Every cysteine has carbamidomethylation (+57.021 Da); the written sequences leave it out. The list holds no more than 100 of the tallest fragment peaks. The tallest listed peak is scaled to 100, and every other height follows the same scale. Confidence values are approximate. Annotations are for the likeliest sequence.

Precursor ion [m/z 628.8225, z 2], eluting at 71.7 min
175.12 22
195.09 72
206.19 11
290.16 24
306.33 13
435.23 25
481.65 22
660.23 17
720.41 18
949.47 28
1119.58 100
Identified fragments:
- 1119.58: y10
- 195.09: b2
- 949.47: y8
- 435.23: y3
- 290.16: b3-H2O
- 175.12: y1
- 720.41: y6
Putative IDs: {"HGINDTALPYR": "99%"}
Formula: C55H85N17O17
Theoretical neutral mass: 1255.6309 Da
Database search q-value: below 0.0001
Source protein: Gluconate dehydrogenase (PA2265, Q9I1K8)
Species: Pseudomonas aeruginosa
Precursor neutral mass: 1255.630 Da
Residues whose order the peaks leave open: N4-D5, T6-L8, P9-Y10

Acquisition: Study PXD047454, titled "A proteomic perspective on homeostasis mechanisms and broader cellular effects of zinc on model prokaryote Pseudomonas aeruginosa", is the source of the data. Derived from Pseudomonas aeruginosa PAO1. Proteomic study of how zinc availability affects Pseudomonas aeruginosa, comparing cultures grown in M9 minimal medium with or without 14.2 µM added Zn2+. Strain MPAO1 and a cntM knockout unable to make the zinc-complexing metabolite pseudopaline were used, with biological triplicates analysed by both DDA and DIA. Sample details: material: cells; medium: M9 minimal medium; time: 16 h (mid-log phase). Proteins were cut into peptides with trypsin. The instrument in this experiment was Q Exactive.